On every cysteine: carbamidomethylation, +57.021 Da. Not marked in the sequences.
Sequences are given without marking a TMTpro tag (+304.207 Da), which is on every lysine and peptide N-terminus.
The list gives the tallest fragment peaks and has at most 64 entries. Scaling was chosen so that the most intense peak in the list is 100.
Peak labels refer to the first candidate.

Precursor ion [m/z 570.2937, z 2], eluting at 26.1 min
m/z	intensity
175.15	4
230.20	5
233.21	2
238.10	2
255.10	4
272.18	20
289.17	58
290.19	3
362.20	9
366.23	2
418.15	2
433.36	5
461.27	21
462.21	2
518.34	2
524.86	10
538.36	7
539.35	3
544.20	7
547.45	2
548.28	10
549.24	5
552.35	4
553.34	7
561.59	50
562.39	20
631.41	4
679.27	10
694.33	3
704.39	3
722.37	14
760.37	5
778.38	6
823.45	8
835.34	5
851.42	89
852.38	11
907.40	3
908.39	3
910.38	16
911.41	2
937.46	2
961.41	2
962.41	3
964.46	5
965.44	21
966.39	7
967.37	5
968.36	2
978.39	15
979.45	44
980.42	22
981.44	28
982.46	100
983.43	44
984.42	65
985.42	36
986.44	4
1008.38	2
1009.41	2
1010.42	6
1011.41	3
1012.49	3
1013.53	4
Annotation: 851.42 -> b5 | 289.17 -> y2 | 561.59 -> prec-18^2 | 461.27 -> b2 | 965.44 -> b6 | 562.39 -> b3 | 272.18 -> y2-17 | 722.37 -> b4 | 852.38 -> b5 M+1 | 679.27 -> y5 | 362.20 -> b1 | 823.45 -> a5 | 966.39 -> b6 M+1 | 778.38 -> y6 | 760.37 -> y6-18 | 433.36 -> a2 | 175.15 -> y1 | 704.39 -> b4-18 | 694.33 -> a4 | 418.15 -> y3 | 937.46 -> a6 | 462.21 -> b2 M+1
Peptide call: GVTCENR
Certainty: 99%
Alternatives: none in contention
Molecular formula: C39[13C]7H79N13[15N]2O16S; Explained intensity: 42%; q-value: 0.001; Organism: Homo sapiens; Precursor neutral mass: 1138.573 Da; Order taken from the database: none

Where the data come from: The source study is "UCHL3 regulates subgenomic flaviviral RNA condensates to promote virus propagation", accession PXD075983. In terms of species, the sample is from Homo sapiens. Protease for the digest: trypsin. Fragmentation was carried out by CID, with Q Exactive HF as the instrument. The fragment scans are low resolution (about ±0.5 m/z).